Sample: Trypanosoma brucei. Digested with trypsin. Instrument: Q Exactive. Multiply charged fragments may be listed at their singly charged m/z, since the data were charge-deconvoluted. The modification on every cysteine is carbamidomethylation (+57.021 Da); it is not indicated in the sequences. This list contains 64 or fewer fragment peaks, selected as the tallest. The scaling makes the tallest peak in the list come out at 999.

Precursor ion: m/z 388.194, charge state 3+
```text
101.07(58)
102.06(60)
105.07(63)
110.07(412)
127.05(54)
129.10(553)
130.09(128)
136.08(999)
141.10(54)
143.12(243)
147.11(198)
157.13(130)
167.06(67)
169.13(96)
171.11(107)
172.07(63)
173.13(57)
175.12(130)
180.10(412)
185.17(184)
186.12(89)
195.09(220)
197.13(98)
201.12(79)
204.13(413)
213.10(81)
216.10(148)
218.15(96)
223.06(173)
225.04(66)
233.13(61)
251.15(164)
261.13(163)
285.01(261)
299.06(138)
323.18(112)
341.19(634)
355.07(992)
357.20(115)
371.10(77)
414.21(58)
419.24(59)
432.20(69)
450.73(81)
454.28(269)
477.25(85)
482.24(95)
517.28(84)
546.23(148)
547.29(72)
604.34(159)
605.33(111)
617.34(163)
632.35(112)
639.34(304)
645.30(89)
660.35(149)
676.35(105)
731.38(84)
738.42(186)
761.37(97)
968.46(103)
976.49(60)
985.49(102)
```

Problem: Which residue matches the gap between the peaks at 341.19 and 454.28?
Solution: The two peaks differ by 113.09; this matches leucine or isoleucine (L/I), residue mass 113.08.

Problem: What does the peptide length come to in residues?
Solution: Residues: 10.

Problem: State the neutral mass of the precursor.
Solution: Neutral mass: 1161.560 Da; formula: (m/z − 1.00728) × 3.

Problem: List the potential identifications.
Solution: IM(ox)GNNYIHGK
Confidence: very strong

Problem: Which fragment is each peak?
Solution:
ion	m/z
immonium H	110.07
y(1)-H2O	129.10
y(1)-NH3	130.09
immonium Y	136.08
y(1)	147.11
y(2)-H2O	186.12
b(2)-CH4SO	197.13
y(2)	204.13
a(2)	233.13
b(2)	261.13
y(3)-H2O	323.18
y(3)	341.19
YIH internal	414.21
y(4)	454.28
b(5)-CH4SO	482.24
b(5)	546.23
y(5)	617.34
b(6)-CH4SO	645.30
y(6)	731.38
y(9)-CH4SO	985.49

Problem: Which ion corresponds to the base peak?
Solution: That peak, m/z 136.08, is immonium Y: the immonium ion of tyrosine.